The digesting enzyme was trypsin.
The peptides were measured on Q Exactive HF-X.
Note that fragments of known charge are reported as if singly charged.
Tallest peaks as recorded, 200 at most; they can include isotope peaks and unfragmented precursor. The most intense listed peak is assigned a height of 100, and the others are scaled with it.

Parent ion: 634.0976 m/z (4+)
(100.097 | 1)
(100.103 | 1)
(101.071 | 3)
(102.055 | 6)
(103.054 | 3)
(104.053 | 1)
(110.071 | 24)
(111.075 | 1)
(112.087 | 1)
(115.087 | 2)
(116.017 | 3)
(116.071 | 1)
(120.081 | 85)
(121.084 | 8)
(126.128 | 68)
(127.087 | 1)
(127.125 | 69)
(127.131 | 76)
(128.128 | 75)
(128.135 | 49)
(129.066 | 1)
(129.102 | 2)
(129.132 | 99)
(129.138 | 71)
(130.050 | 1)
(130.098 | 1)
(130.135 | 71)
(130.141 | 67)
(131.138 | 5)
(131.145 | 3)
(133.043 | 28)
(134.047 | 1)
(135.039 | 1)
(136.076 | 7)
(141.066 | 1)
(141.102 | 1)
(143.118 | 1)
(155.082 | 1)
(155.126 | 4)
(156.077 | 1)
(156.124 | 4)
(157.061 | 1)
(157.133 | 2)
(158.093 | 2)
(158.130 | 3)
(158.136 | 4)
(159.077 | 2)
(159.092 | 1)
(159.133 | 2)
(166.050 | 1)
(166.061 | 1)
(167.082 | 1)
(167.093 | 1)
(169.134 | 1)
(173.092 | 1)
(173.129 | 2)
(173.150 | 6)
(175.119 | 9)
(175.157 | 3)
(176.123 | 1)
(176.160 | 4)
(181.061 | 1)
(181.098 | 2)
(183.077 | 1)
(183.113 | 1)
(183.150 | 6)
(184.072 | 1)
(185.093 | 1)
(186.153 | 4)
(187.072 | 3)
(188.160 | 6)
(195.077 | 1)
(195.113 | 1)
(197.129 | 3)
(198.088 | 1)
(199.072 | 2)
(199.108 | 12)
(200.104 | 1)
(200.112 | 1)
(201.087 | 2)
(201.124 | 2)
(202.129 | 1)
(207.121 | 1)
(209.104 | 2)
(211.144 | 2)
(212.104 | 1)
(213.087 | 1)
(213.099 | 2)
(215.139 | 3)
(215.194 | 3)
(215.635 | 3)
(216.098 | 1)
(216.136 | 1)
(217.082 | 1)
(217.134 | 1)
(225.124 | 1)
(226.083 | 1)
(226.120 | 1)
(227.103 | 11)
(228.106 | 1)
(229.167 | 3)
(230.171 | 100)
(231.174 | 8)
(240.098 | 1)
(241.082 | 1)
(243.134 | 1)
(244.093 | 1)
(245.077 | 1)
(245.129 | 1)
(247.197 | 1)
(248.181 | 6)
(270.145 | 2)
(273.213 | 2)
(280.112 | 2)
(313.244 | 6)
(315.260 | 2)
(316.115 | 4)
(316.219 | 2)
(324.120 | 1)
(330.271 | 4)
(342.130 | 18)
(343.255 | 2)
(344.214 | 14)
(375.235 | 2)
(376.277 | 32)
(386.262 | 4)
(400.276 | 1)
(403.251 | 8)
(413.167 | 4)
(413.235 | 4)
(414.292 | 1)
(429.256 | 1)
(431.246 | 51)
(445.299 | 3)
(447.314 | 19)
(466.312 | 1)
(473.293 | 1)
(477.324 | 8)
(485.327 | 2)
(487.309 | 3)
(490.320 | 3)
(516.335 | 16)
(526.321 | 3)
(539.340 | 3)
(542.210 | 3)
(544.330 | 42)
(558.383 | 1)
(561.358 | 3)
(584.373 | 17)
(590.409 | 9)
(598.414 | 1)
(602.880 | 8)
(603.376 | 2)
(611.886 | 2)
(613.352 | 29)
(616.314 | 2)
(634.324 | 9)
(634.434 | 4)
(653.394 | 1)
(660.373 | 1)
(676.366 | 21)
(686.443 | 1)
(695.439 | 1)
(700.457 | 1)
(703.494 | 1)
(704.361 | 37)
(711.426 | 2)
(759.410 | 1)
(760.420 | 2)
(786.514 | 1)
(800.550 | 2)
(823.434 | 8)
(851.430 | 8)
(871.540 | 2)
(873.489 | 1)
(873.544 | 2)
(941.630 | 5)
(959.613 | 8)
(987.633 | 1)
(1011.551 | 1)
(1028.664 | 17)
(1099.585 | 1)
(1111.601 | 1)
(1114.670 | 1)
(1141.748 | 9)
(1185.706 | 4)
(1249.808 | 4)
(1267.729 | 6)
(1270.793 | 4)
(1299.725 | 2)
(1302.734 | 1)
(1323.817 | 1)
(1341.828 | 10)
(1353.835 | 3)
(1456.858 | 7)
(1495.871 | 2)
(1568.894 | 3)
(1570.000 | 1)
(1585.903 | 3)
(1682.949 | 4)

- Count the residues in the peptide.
  Number of residues: 16.

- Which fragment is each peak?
  230.171 = whole tag | 129.132 = reporter ion | 120.081 = imm. F | 127.131 = reporter ion | 128.128 = reporter ion | 130.135 = reporter ion | 129.138 = reporter ion | 127.125 = reporter ion | 126.128 = reporter ion | 130.141 = reporter ion | 431.246 = b2 | 128.135 = reporter ion | 544.330 = b3 | 704.361 = b4 | 376.277 = y1 | 133.043 = imm. C(cam) | 110.071 = imm. H | 676.366 = a4 | 447.314 = y2 | 342.130 = int. PED | 584.373 = y3 | 1028.664 = y5 | 516.335 = a3 | 344.214 = b1 | 199.108 = int. PE-CO | 227.103 = int. PE | 1341.828 = y8 | 1141.748 = y6 | 403.251 = a2 | 823.434 = a5 | 121.084 = imm. F iso1 | 851.430 = b5 | 231.174 = whole tag iso1 | 1456.858 = y9 | 102.055 = imm. E | 941.630 = y4 | 131.138 = reporter ion | 1682.949 = y11 | 1270.793 = y7 | 413.167 = int. PEDA | 413.235 = b2-H2O | 316.115 = int. EDA | 1585.903 = y10 | 131.145 = reporter ion | 526.321 = b3-H2O | 215.139 = int. EI-CO | 542.210 = int. PEDAE | 445.299 = int. SK[TMT6plex] | 187.072 = int. DA | 209.104 = int. HA | 316.219 = a1 | 159.077 = int. DA-CO | 201.087 = int. AE | 201.124 = int. SL | 173.129 = int. SL-CO | 200.112 = int. PE-CO iso1 | 225.124 = int. EI-H2O | 245.129 = int. FP | 217.134 = int. FP-CO | 243.134 = int. EI | 324.120 = int. PED-H2O | 134.047 = imm. C(cam) iso1 | 558.383 = int. ISK[TMT6plex] | 111.075 = imm. H iso1 | 245.077 = int. ED | 228.106 = int. PE iso1 | 653.394 = int. SK[TMT6plex]HA | 173.092 = int. AE-CO | 183.077 = int. AE-H2O | 217.082 = int. ED-CO | 695.439 = int. ISK[TMT6plex]H | 1323.817 = y8-H2O | 183.113 = int. SL-H2O

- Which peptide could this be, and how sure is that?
  [TMT6plex]-NSLC[Carbamidomethyl]FPEDAEISK[TMT6plex]HAK[TMT6plex] (prob. 99%)

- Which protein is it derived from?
  Rho-associated protein kinase 2 (ROCK2, O75116), residues 311 to 326.

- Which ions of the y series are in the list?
  y1, y2, y3, y4, y5, y6, y7, y8, y9, y10 and y11.